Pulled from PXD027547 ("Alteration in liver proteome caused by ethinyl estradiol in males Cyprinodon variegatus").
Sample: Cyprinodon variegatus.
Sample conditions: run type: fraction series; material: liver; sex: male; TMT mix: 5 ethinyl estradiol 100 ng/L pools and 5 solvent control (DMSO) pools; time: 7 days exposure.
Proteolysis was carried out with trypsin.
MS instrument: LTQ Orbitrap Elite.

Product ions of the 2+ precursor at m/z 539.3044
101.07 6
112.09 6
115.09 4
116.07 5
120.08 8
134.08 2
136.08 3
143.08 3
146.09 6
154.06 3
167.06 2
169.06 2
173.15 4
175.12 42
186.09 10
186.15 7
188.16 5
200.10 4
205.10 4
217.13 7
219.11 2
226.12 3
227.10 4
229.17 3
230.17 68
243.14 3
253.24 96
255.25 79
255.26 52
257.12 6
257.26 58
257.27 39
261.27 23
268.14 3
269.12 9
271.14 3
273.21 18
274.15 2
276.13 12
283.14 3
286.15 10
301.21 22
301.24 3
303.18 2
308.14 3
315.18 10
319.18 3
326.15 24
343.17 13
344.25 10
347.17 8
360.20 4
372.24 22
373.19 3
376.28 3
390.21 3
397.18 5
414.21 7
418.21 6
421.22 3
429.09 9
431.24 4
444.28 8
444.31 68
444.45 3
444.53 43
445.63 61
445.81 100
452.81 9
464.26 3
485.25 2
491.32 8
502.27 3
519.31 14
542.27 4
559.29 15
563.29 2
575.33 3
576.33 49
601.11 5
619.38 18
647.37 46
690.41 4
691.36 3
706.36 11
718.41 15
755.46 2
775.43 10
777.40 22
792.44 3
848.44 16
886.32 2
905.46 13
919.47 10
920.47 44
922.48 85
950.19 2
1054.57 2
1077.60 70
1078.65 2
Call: (+229.16)-AAFGAAGQR
Match probability: 99%
Modified residues: a TMT 6/10/11-plex tag on the N-terminus
Theoretical neutral mass: 1076.5930 Da
Intensity explained: 36%
Bond coverage: 8 of 8
Peptide ends: one end was not made by the enzyme
Stretches of unproven order: none
Peak labels: 101.07: imm Q, 112.09: imm R-NH3, 120.08: imm F, 175.12: y1, 200.10: internal GAA, 230.17: cleaved tag, 257.12: internal AGQ, 273.21: a1, 276.13: internal AFG, 286.15: y2-NH3, 301.21: b1, 303.18: y2, 343.17: y3-NH3, 344.25: a2, 347.17: internal AFGA, 360.20: y3, 372.24: b2, 414.21: y4-NH3, 431.24: y4, 485.25: y5-NH3, 491.32: a3, 502.27: y5, 519.31: b3, 542.27: y6-NH3, 559.29: y6, 576.33: b4, 619.38: a5, 647.37: b5, 690.41: a6, 706.36: y7, 718.41: b6, 775.43: b7, 777.40: y8, 1077.60: p